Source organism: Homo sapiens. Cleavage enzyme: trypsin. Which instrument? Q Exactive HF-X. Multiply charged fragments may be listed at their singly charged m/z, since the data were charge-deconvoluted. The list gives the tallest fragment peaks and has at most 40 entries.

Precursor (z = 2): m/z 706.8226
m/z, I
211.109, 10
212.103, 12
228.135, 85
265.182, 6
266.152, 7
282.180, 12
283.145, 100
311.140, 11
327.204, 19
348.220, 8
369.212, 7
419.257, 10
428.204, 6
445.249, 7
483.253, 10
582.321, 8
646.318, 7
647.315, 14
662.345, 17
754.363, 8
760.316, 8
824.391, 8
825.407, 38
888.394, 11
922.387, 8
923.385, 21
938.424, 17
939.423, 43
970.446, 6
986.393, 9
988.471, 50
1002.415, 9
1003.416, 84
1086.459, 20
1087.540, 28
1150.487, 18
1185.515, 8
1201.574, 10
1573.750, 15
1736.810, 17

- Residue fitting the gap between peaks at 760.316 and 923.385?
  The gap is 163.069, which matches tyrosine (Y), residue mass 163.063.

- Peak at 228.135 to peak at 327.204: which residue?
  The distance between the peaks is 99.069, which fits the residue mass of valine (V), 99.068.

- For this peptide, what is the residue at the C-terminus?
  Lysine, written K.

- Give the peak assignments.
  265.182: y(3), 760.316: y(7), 923.385: y(8), 1185.515: y(10), 228.135: b(2), 327.204: b(3), 348.220: y(4)-H3PO4, 419.257: y(5)-H3PO4, 662.345: y(7)-H3PO4, 825.407: y(8)-H3PO4, 988.471: y(9)-H3PO4, 1087.540: y(10)-H3PO4, 1201.574: y(11)-H3PO4, 211.109: b(2)-NH3

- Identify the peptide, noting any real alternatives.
  INVYYNEAT[+79.9663]GGK[+4.0251] (0.99)

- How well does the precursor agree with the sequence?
  That is an error of -1.1 ppm, since the calculated m/z is 706.8234.

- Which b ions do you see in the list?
  b2 and b3.

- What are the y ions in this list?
  y3, y7, y8 and y10.

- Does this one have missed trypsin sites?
  None were missed.